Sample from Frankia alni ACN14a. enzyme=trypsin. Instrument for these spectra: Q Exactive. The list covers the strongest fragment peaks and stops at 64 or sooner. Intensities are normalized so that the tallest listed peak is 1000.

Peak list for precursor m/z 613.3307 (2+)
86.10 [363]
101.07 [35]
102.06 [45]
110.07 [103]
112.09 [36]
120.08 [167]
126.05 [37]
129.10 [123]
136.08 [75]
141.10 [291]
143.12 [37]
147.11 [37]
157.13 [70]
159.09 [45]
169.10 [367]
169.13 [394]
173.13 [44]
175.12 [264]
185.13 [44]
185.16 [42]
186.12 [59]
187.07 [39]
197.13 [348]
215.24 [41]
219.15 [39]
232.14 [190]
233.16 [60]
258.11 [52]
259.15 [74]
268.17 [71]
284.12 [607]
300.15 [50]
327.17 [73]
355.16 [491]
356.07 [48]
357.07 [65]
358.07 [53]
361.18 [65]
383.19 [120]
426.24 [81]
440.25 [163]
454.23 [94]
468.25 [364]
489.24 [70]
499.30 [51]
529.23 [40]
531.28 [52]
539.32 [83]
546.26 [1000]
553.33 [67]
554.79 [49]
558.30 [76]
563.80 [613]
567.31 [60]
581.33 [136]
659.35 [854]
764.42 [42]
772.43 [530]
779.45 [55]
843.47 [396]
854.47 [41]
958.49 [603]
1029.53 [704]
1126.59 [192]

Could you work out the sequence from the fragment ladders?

The neutral mass is 1224.647 Da for the 2+ precursor at m/z 613.3307.

We read the y series from the C-terminus, starting from water plus a proton (19.018):
y1 175.12: +156.10 = R
y2 232.14: +57.02 = G
y3 361.18: +129.04 = E
y4 489.24: +128.06 = Q
y5 546.26: +57.02 = G
y6 659.35: +113.09 = L/I
y7 772.43: +113.08 = L/I
y8 843.47: +71.04 = A
y9 958.49: +115.02 = D
y10 1029.53: +71.04 = A
y11 1126.59: +97.06 = P
Step from the final y ion to the whole peptide (MH+): 99.06 = V

b ions: N-terminus first, starting mass one proton (1.007):
b2 197.13: +196.12 = possibly P + V
b3 268.17: +71.04 = A
b4 383.19: +115.02 = D
b5 454.23: +71.04 = A
b6 567.31: +113.08 = L/I

Peptide: VPADALLGQEGR | calculated mass: 1224.646 Da. The masses do not tell L from I, so that choice is not read from the ladders.

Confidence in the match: confident, 99%
Fragment matches:
86.10: immonium L/I
101.07: immonium Q
102.06: immonium E
112.09: immonium R-NH3
141.10: int. PA-CO
157.13: int. AL-CO
169.10: int. PA
169.13: a2
175.12: y1
185.13: int. AL
187.07: int. AD
197.13: b2
232.14: y2
258.11: int. QE
268.17: b3
284.12: int. PAD
300.15: int. DAL
355.16: int. PADA
361.18: y3
383.19: b4
426.24: a5
454.23: b5
468.25: int. PADAL
489.24: y4
529.23: y5-NH3
539.32: a6
546.26: y5
554.79: y11-H2O++
563.80: y11++
567.31: b6
581.33: int. PADALL
659.35: y6
772.43: y7
843.47: y8
958.49: y9
1029.53: y10
1126.59: y11